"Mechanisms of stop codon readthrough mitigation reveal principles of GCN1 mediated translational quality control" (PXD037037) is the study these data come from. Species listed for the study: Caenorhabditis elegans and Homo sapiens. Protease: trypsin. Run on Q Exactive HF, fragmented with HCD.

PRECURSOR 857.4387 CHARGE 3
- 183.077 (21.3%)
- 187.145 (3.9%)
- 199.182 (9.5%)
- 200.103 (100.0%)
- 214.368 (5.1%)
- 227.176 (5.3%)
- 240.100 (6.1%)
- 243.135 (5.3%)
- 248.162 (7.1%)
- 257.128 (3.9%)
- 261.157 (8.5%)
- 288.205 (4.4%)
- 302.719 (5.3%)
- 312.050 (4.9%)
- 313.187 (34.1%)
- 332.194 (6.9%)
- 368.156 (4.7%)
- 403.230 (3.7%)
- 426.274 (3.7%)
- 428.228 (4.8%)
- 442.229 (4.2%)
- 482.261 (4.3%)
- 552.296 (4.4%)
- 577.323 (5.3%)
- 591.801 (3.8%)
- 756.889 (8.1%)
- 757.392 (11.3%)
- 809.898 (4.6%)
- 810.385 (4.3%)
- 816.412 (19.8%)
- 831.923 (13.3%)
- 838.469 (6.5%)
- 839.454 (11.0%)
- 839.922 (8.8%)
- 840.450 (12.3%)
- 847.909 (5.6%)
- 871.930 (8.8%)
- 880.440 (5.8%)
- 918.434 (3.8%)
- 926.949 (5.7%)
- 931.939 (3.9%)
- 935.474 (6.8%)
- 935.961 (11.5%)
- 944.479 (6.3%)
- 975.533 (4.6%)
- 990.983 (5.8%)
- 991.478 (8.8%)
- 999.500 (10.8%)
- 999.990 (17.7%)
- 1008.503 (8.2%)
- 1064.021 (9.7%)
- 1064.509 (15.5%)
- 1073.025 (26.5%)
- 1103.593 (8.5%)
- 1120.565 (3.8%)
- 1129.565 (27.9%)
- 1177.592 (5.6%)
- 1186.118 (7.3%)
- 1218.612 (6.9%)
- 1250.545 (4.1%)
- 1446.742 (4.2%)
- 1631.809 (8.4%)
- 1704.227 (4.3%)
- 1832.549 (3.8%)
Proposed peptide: AQIIEQQQGQEVDQHRVTYATK
Posterior probability: 0.99
Modified residues: none; Molecular formula: C109H176N34O38; Theoretical neutral mass: 2569.2885 Da; Precursor error: +2.3 ppm; Bond coverage: 14 of 21; Species: Caenorhabditis elegans; Neutral mass: 2569.294 Da; Stretches of unproven order: A1-Q2, G9-Q10, E11-V12, R16-T18, Y19-A20, T21-K22
Peak annotations:
183.077,b2-NH3+
199.182,int(II-CO)
200.103,b2+
227.176,int(II)
243.135,int(IE)
248.162,y2+
313.187,b3+
426.274,b4+
482.261,y4+
552.296,y9++
816.412,y14++
838.469,y7+
871.930,y15-NH3++
880.440,y15++
935.474,y16-H2O++
935.961,b16-H2O++
944.479,y16++
975.533,y8+
999.500,y17-H2O++
999.990,y17-NH3++
1008.503,y17++
1064.021,y18-H2O++
1064.509,y18-NH3++
1073.025,y18++
1103.593,y9+
1120.565,y19-H2O++
1129.565,y19++
1177.592,y20-NH3++
1186.118,y20++
1218.612,y10+
1446.742,y12+
1631.809,y14+